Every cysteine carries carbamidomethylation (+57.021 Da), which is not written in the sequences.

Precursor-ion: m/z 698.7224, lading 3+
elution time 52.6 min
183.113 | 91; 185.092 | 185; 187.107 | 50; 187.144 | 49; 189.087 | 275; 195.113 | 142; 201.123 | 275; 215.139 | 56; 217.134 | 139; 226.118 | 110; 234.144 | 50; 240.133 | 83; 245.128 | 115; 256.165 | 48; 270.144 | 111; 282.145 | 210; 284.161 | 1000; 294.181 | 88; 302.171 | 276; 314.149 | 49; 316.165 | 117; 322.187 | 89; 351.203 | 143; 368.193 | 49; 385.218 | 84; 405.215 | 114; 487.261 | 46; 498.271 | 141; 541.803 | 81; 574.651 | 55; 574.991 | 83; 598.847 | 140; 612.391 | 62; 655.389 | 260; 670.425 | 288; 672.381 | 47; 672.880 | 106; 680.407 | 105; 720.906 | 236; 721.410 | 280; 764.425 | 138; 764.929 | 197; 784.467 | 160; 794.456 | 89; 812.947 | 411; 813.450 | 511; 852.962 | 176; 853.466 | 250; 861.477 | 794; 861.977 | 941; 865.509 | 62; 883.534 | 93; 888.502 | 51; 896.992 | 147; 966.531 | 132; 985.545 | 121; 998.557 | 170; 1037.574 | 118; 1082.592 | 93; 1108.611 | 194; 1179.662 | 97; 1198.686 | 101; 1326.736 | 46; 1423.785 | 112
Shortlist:
* STLAPPSPFAAATARPLQAAR (confidence 90%)
Elemental formula: C93H152N28O27 | Calculated monoisotopic mass: 2093.1382 Da | Mass error: +3.4 ppm | Share of listed intensity explained: 67% | Bond coverage: 9 of 20 | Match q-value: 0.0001 | Protein: Uncharacterized protein (LMXM_36_5890, E9AU24) | Residues: 1125-1145 | Taxon: Leishmania mexicana | Order not shown by the fragments: S1-T2, A10-R15, P16-R21
Assignments: 185.09 -> internal PS, 187.14 -> internal TL-CO, 189.09 -> b2, 195.11 -> internal PP, 215.14 -> internal TL, 217.13 -> internal PF-CO, 245.13 -> internal PF, 282.15 -> internal PPS, 284.16 -> b3-H2O, 302.17 -> b3, 316.17 -> internal PFA, 598.85 -> y12²⁺, 655.39 -> y6, 672.38 -> y13²⁺, 720.91 -> y14²⁺, 721.41 -> y14²⁺ 13C, 764.43 -> y15²⁺, 764.93 -> y15²⁺ 13C, 794.46 -> y7-NH3, 812.95 -> y16²⁺, 813.45 -> y16²⁺ 13C, 852.96 -> y17-NH3²⁺, 853.47 -> y17-NH3²⁺ 13C, 861.48 -> y17²⁺, 861.98 -> y17²⁺ 13C, 865.51 -> y8-NH3, 896.99 -> y18²⁺, 1179.66 -> y12-NH3, 1326.74 -> y13-NH3, 1423.79 -> y14-NH3

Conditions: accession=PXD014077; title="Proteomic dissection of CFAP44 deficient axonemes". This sample is of Leishmania mexicana MHOM/GT/2001/U1103 origin. Sample details: strain: MHOM/GT/2001/U1103 Cas9 T7; material: flagellar skeletons (axonemes) of promastigotes; genotype: parental (Cas9 T7); extract: detergent- and salt-insoluble flagellar skeleton fraction. Protease used: trypsin. Instrument: Q Exactive (fragmentation by HCD).